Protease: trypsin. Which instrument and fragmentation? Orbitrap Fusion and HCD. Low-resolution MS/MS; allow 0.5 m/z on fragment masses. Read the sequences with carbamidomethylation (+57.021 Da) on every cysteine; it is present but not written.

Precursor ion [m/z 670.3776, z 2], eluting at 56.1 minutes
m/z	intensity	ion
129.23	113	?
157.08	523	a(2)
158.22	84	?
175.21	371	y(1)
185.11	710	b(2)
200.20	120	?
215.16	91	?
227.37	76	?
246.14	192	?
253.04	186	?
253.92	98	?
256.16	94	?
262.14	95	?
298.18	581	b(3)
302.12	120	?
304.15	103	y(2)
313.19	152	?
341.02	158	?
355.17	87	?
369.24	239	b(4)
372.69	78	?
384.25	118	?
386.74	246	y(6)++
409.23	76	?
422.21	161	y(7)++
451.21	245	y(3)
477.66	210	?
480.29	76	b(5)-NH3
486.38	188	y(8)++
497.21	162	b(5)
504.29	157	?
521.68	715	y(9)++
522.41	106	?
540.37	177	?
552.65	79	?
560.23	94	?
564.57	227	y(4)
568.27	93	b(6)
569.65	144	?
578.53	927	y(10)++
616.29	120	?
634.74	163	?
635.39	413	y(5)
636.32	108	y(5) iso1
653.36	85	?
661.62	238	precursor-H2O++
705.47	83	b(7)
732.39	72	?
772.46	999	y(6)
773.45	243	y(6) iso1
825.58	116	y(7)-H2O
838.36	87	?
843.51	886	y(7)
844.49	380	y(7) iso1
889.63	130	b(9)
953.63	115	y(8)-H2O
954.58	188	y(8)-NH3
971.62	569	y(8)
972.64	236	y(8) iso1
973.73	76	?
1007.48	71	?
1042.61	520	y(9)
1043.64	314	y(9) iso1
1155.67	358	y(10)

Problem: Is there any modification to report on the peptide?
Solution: None.

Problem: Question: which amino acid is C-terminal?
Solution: Arginine [R].

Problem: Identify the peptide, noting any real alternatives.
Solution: ALLAQAHALFER
How sure: secure, 99%
Runners-up: none close

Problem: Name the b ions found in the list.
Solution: b2, b3, b4, b5, b6, b7 and b9.

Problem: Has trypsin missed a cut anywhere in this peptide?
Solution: None were missed.